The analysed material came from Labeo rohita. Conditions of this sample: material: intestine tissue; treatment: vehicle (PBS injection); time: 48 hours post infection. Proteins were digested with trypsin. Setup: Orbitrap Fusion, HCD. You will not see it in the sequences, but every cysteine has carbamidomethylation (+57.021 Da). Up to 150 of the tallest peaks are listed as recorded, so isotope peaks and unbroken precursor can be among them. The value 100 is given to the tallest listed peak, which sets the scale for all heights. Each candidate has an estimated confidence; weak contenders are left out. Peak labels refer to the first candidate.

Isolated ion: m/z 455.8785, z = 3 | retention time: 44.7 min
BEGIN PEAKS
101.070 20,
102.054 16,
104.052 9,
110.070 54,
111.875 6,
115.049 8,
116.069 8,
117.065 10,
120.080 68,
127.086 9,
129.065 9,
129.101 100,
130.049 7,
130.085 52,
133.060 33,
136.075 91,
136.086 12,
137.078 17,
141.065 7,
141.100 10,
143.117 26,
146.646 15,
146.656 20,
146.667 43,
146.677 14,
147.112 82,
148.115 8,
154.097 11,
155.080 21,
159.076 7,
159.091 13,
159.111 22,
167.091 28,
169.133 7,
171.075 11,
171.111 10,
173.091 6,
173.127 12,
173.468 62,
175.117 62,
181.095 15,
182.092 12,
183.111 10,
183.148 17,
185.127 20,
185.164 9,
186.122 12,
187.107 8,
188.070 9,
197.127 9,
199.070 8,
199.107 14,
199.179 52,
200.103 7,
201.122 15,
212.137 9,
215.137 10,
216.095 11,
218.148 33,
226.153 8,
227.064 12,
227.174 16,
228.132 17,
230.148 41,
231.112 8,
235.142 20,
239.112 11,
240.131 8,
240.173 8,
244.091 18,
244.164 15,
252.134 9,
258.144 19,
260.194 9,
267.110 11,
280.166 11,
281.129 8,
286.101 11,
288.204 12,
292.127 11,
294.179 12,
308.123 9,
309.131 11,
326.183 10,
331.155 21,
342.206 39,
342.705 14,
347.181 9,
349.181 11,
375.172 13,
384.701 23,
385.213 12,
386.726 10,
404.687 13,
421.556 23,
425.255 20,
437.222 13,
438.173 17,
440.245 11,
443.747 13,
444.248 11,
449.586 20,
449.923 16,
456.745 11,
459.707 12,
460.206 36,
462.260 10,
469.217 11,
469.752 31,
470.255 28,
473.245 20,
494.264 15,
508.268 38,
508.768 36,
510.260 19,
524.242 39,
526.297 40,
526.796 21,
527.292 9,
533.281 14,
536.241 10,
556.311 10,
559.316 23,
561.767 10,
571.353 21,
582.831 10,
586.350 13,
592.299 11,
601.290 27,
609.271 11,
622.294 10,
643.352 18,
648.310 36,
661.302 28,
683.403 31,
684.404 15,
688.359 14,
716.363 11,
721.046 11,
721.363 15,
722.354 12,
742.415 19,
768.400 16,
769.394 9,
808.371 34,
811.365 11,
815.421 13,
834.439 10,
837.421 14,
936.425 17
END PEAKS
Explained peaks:
m/z 175.117: y1
m/z 524.242: y4
m/z 661.302: y5
m/z 331.155: y5^2+
m/z 808.371: y6
m/z 404.687: y6^2+
m/z 936.425: y7
m/z 561.767: y9^2+
m/z 244.091: b2
m/z 459.707: y7-H2O^2+
m/z 460.206: y7-NH3^2+
m/z 227.064: b2-NH3
m/z 216.095: a2
m/z 101.070: immonium Q
m/z 110.070: immonium H
m/z 120.080: immonium F
Leading candidate: DQSVQFHSFDR (99%)
PTMs: none | Calculated mass: 1364.6109 Da | Cleavages seen: 6 of 10 | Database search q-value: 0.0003